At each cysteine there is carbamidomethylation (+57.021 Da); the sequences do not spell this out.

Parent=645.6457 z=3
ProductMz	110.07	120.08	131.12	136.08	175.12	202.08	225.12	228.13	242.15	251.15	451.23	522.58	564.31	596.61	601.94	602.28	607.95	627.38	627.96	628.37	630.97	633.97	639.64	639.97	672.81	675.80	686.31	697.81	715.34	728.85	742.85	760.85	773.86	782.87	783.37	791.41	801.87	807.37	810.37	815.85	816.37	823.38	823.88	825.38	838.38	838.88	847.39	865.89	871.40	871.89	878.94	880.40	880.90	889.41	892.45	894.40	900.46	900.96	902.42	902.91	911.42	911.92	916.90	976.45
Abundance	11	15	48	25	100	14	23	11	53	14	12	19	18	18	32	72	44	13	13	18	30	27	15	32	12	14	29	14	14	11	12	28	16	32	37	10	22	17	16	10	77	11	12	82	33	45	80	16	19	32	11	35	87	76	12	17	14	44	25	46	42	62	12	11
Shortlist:
1. IQEGITSLAGYAEIFER plus a potassium ion in place of a proton (+37.956 Da), site not determined | 0.40
Precursor neutral mass: 1933.915 Da
Peak identities: 175.12 y(1), 451.23 y(3), 564.31 y(4), 697.81 y(12)^2, 782.87 y(14)^2, 847.39 y(15)^2, 911.42 y(16)^2, 607.95 y(16)^3, 242.15 b(2), 773.86 y(14)-H2O^2, 838.38 y(15)-H2O^2, 838.88 y(15)-NH3^2, 902.42 y(16)-H2O^2, 902.91 y(16)-NH3^2, 225.12 b(2)-NH3, 639.64 precursor-H2O^3, 639.97 precursor-NH3^3, 120.08 imm(F), 136.08 imm(Y), 783.37 y(14)^2 iso1, 911.92 y(16)^2 iso1

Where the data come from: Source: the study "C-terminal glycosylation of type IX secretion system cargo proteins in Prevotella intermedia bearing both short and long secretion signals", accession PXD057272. Taxon: Prevotella intermedia ATCC 25611 = DSM 20706. Sample details: strain: ATCC 25611; medium: brain-heart infusion and tryptic soy broth with hemin, vitamin K and cysteine; time: 24 h growth. The digesting enzyme was trypsin. Spectra were acquired on Orbitrap Fusion Lumos.